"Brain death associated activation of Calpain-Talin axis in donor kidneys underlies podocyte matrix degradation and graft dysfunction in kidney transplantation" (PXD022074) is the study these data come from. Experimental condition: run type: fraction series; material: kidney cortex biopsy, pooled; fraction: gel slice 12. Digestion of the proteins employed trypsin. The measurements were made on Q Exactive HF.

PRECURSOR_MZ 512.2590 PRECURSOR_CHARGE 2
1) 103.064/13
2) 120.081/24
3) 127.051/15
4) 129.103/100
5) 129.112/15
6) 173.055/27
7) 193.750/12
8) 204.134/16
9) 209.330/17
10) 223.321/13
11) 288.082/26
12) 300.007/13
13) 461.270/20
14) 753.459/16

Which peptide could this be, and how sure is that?
  GDDFKKEGK, 99%

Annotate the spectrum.
- 129.103: y1-H2O
- 173.055: b2
- 288.082: b3
- 120.081: Imm-F
- 461.270: y4
- 204.134: y2